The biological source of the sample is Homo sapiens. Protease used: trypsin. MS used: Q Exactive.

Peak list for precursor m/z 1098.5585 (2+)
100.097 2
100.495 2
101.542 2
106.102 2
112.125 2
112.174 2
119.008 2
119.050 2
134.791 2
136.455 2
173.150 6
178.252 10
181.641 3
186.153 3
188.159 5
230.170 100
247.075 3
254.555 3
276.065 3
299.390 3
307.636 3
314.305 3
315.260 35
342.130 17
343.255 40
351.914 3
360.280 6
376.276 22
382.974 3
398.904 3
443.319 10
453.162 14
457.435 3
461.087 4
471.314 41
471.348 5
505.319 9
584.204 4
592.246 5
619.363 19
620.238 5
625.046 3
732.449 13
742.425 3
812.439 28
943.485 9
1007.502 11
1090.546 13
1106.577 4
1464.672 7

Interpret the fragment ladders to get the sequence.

The precursor is at m/z 1098.5585, its charge is 2+, and its neutral mass is 2195.102 Da.

Start at 19.018 (water plus a proton) and follow the y series from the C-terminus:
y1 376.276: +357.258 = K(+229.16)
y2 505.319: +129.043 = E
y3 619.363: +114.044 = N
y4 732.449: +113.086 = L/I
y6 1007.502: +275.053 = maybe C(+57.02) + D; order not shown
y7 1106.577: +99.075 = V
From: last y ion; to: whole peptide (MH+); difference: 1089.53 = a stretch that the mass alone does not identify

b series, read from the N-terminus, starting from a proton (1.007):
b1 343.255: +342.248 = L/I with the terminal +229.16
b2 471.314: +128.059 = Q
b? 812.439: +341.125 = a stretch that the mass alone does not identify
b? 943.485: +131.046 = M
b? 1090.546: +147.061 = F
b? 1464.672: +374.126 = a stretch that the mass alone does not identify

Reading, N- to C-terminus: [TMT6plex]-LQ{341.125}MFV{275.053}LNEK[TMT6plex] (unresolved stretches are given as masses). Mass does not tell L from I, so L stands for either.

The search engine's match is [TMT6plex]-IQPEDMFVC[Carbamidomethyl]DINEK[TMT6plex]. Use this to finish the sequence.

341.125: PED, 341.122 by calculation
275.053: C[Carbamidomethyl]D, 275.058 by calculation
Its calculated mass is 2195.101 Da, and the precursor gives 2195.102.

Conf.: 99%
Peak labels: tag ion = 230.170, int DM = 247.075, int C[Carbamidomethyl]D = 276.065, a1+ = 315.260, int PED = 342.130, b1+ = 343.255, y1+ = 376.276, a2+ = 443.319, b2+ = 471.314, y2+ = 505.319, y3+ = 619.363, int PEDMF = 620.238, y4+ = 732.449, b5+ = 812.439, b6+ = 943.485, y6+ = 1007.502, b7+ = 1090.546, y7+ = 1106.577, b10+ = 1464.672